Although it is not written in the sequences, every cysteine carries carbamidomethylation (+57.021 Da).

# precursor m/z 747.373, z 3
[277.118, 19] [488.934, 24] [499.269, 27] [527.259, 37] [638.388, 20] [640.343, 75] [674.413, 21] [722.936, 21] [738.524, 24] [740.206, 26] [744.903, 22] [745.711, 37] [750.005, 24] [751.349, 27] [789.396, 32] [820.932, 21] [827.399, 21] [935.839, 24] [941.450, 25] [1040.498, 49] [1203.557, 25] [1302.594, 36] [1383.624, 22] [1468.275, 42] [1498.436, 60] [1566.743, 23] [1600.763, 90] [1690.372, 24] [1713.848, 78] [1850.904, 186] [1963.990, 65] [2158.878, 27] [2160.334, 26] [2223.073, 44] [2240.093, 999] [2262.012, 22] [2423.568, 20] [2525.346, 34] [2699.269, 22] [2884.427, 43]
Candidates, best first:
- FEIHIVAQFDNHNSQVWR (prob. 90%)
Elemental formula: C102H146N30O28
Intensity explained: 70%
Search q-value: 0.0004
Neutral mass: 2239.097 Da
Order not fixed by the main ion series: F1-E2, A7-Q8, F9-D10, N11-H12, N13-R18
Fragment assignments: 2240.093 precursor | 1850.904 y15 | 1600.763 y13 | 1713.848 y14 | 640.343 b5 | 1963.990 y16 | 1040.498 y8 | 527.259 b4 | 1302.594 y10 | 789.396 y6 | 499.269 a4 | 751.349 y12(2+) | 277.118 b2

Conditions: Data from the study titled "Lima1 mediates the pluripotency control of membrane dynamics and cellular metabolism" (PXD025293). The biological material was derived from Mus musculus. The sample: treatment: proximity-dependent biotinylation of Lima1 interactors; extract: anti-biotin antibody enrichment of biotinylated peptides. Proteins were cut into peptides with trypsin. Analysis was carried out on timsTOF Pro. Peaks come from MaxQuant's processed lists, in which most multiply charged fragments are given as 1+.